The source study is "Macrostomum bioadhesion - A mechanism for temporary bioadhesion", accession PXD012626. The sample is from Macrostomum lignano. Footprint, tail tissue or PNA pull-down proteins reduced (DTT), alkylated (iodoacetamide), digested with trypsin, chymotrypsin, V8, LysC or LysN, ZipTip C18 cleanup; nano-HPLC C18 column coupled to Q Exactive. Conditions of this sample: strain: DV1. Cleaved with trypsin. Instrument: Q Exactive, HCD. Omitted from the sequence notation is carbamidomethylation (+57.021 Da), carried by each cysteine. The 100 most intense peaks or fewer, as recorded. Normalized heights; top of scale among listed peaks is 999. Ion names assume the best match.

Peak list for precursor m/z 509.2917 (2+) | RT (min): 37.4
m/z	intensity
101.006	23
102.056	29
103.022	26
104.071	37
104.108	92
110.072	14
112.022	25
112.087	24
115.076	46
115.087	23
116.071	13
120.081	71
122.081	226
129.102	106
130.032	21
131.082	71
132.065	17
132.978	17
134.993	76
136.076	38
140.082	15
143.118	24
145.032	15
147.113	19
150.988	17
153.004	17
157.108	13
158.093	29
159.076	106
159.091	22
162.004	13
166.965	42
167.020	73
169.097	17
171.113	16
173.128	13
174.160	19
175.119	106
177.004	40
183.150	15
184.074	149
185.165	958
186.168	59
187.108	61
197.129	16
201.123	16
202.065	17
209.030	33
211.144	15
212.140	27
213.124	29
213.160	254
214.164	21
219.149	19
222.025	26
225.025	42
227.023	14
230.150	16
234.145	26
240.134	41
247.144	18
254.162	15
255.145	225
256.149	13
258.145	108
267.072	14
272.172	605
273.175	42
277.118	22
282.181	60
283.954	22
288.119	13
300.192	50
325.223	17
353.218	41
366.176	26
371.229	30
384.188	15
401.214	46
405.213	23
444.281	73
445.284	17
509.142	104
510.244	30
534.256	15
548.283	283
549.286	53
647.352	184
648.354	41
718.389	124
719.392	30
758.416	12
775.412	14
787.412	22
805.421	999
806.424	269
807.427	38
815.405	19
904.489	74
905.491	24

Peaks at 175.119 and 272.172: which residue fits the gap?
The interval measures 97.053 and matches proline (P), residue mass 97.053.

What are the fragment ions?
102.06 = E immonium; 112.09 = R-NH3 immonium; 120.08 = F immonium; 131.08 = int(SA-CO); 143.12 = int(AV-CO); 157.11 = y1-H2O; 158.09 = y1-NH3; 159.08 = int(SA); 169.10 = int(VS-H2O); 171.11 = int(AV); 175.12 = y1; 185.17 = a2; 186.17 = a2 13C; 187.11 = int(VS); 213.16 = b2; 214.16 = b2 13C; 219.15 = int(VF-CO); 240.13 = int(VSA-H2O); 247.14 = int(VF); 254.16 = y2-H2O; 255.15 = y2-NH3; 256.15 = y2-NH3 13C; 258.15 = int(VSA); 272.17 = y2; 273.18 = y2 13C; 277.12 = int(FE); 282.18 = b3-H2O; 300.19 = b3; 353.22 = b4-H2O; 371.23 = b4; 384.19 = y3-NH3; 401.21 = y3; 405.21 = int(SAVF); 548.28 = y4; 549.29 = y4 13C; 647.35 = y5; 648.35 = y5 13C; 718.39 = y6; 719.39 = y6 13C; 787.41 = y7-H2O; 805.42 = y7; 806.42 = y7 13C; 807.43 = y7 13C2; 904.49 = y8; 905.49 = y8 13C

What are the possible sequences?
LVSAVFEPR
How sure: secure

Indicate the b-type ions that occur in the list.
b2, b3 and b4.

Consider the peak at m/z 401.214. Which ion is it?
The peak at m/z 401.214 belongs to y3, i.e. the last 3 residues (EPR), charge 1+.